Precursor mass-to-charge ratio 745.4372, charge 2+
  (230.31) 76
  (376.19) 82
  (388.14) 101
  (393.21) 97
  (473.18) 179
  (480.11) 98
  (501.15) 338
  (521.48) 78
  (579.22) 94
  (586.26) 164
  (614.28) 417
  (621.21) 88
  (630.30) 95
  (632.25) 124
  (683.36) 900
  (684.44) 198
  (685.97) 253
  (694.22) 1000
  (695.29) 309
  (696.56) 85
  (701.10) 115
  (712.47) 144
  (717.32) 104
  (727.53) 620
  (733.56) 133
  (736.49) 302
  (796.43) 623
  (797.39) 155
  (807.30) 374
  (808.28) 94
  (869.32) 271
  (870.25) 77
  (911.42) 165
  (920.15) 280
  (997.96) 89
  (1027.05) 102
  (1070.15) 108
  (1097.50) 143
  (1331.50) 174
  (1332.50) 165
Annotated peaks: [(694.22, "b4"), (683.36, "y4"), (796.43, "y5"), (807.30, "b5"), (695.29, "b4 iso1"), (736.49, "precursor-H2O++"), (684.44, "y4 iso1"), (473.18, "y2"), (911.42, "y6"), (586.26, "y3"), (797.39, "y5 iso1"), (1097.50, "y8"), (480.11, "b2"), (393.21, "b1"), (808.28, "b5 iso1"), (579.22, "b3"), (376.19, "y1")]
What it could be:
#1 [+229.1629]-YSVDIPLD[-18.0106]K[+229.1629] (90%)
Mods: a TMT 6/10/11-plex tag on the N-terminus, dehydration on D8 and a TMT 6/10/11-plex tag on K9
Formula: C64[13C]8H114N12[15N]2O19
Calculated mass: 1488.8594 Da
Error: +0.3 ppm
Cleavages seen: 8 of 8
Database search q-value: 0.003
Protein match: Large ribosomal subunit protein eL27 (RPL27, P61353)

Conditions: The origin of the sample is Homo sapiens. Conditions of this sample: strain: WM3918; material: melanoma cells; genotype: CRKL overexpression; extract: anti-V5 immunoprecipitation; multiplexed groups: V5-tagged CRKL bait (6 replicates) and untagged CRKL control (5 replicates). Digestion: trypsin. Acquired on Orbitrap Fusion Lumos with CID. MS2 resolution: low (0.5 m/z tolerance).